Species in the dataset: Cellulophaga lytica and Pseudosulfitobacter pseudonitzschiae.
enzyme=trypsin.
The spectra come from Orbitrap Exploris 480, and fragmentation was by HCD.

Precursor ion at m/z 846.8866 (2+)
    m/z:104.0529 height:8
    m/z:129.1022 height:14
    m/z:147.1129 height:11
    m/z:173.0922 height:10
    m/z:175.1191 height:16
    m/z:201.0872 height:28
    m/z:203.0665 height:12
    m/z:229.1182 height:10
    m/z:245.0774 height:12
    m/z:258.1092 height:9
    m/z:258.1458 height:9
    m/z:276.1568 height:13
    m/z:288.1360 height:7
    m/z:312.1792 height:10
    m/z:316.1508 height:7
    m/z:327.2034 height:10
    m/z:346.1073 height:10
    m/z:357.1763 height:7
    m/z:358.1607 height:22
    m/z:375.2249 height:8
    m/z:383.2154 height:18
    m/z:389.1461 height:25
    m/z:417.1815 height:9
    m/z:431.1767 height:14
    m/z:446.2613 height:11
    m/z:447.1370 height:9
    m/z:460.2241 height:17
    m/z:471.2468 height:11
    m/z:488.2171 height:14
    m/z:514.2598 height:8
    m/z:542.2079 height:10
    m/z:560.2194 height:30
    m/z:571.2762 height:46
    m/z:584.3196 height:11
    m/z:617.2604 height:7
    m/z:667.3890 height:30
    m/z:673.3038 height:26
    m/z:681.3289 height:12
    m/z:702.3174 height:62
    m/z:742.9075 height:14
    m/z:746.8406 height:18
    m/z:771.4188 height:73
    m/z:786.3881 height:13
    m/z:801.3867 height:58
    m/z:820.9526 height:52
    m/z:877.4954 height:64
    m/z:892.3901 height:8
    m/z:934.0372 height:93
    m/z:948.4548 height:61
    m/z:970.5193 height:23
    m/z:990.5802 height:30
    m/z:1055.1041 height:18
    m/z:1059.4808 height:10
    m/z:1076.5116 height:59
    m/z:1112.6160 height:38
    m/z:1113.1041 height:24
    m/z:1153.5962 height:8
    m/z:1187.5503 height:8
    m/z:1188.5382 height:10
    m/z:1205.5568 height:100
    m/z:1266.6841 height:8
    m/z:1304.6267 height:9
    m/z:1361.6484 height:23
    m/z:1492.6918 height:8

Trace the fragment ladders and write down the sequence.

The 2+ precursor ion, m/z 846.8866, has neutral mass 1691.759 Da.

The y ions, taken from the C-terminus, build up from water plus a proton (19.018):
y1 175.1191: +156.1013 = R
y2 312.1792: +137.0601 = H
y3 383.2154: +71.0362 = A
y4 514.2598: +131.0444 = M
y5 571.2762: +57.0164 = G
y6 702.3174: +131.0412 = M
y7 801.3867: +99.0693 = V
y8 948.4548: +147.0681 = F
y9 1076.5116: +128.0568 = Q
y10 1205.5568: +129.0452 = E
y11 1304.6267: +99.0699 = V
y12 1361.6484: +57.0217 = G
y13 1492.6918: +131.0434 = M
Between the last y ion and the whole peptide (MH+): 200.07 = possibly A + E, or C + P

Reading from the N-terminal end, the b series starts at a proton (1.007):
b2 201.0872: +200.0799 = possibly A + E, or C + P
b4 389.1461: +188.0589 = possibly G + M
b5 488.2171: +99.0710 = V
b6 617.2604: +129.0433 = E
b8 892.3901: +275.1297 = possibly F + Q, or K + M(+15.99)

Putting the steps together: {200.0799}MGVEQFVMGMAHR. This is not a full sequence.

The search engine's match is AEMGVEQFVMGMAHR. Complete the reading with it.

200.0799 Da is AE, whose residues add up to 200.080.
Peptide mass: 1691.758 Da (calculated).

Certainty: 99%
Fragment annotation:
104.0529	M immonium
173.0922	a2
175.1191	y1
201.0872	b2
229.1182	int(VE)
258.1092	int(EQ)
288.1360	int(MGV)
312.1792	y2
357.1763	int(VEQ)
383.2154	y3
389.1461	b4
417.1815	int(EMGV)
460.2241	a5
488.2171	b5
514.2598	y4
571.2762	y5
617.2604	b6
681.3289	y12^2
702.3174	y6
746.8406	y13^2
801.3867	y7
892.3901	b8
948.4548	y8
1059.4808	y9-NH3
1076.5116	y9
1187.5503	y10-H2O
1188.5382	y10-NH3
1205.5568	y10
1304.6267	y11
1361.6484	y12
1492.6918	y13